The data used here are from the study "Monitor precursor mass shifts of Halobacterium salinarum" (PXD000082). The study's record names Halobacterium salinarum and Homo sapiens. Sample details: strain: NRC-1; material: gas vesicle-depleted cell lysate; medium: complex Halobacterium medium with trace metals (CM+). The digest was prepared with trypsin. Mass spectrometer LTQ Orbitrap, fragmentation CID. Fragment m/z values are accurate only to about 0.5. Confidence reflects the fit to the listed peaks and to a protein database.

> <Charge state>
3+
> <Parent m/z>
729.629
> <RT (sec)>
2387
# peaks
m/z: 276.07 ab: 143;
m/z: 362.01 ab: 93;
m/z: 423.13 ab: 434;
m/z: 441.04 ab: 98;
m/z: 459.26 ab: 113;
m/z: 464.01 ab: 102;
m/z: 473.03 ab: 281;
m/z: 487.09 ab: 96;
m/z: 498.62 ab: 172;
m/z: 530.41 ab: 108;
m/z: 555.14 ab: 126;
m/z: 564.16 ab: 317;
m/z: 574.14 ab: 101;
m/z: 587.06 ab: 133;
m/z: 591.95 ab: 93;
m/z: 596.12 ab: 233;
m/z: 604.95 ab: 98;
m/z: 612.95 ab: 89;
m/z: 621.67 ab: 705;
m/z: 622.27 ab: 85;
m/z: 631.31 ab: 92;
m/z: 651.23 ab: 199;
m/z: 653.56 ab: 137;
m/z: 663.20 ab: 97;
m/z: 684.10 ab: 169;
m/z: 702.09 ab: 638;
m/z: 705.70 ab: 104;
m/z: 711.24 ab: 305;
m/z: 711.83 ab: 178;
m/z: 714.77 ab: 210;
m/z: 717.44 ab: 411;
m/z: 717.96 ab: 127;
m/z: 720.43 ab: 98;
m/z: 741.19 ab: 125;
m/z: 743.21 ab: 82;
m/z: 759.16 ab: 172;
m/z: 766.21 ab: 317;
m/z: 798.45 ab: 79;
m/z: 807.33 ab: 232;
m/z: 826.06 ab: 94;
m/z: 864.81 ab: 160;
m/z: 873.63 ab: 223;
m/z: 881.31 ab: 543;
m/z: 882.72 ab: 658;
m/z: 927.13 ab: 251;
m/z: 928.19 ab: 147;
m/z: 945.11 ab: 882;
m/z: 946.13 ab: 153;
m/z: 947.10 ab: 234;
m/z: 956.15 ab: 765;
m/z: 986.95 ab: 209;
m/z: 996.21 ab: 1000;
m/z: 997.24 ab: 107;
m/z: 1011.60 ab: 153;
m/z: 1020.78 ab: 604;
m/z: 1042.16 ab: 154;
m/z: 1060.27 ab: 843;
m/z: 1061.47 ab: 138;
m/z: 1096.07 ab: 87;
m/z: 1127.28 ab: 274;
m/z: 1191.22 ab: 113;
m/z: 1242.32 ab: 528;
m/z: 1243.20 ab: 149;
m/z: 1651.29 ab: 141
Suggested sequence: ETLDDQGWDMDDDDLFEK (firm)
Molecular formula: C92H131N21O39S | Matched intensity: 79% | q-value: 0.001
Peak labels:
276.07 y2
423.13 y3
441.04 b4-H2O or y7++
473.03 b8++
498.62 y8++
555.14 y9-H2O++
564.16 y9++
574.14 b5
587.06 b10-H2O++
596.12 b10++
621.67 y10++
651.23 y5
653.56 b11++
684.10 b6-H2O
702.09 b6 or b12-H2O++
705.70 y11-H2O++
711.24 b12++
714.77 y11++
741.19 b7-H2O
743.21 y12++
759.16 b7
766.21 y6
798.45 y13-H2O++
807.33 y13++
826.06 b14++
864.81 y14++
881.31 y7
882.72 b15++
945.11 b8
946.13 b8 iso1
956.15 b16++
996.21 y8
997.24 y8 iso1
1020.78 b17++
1060.27 b9
1061.47 b9 iso1
1127.28 y9
1191.22 b10
1242.32 y10
1243.20 y10 iso1
1651.29 b14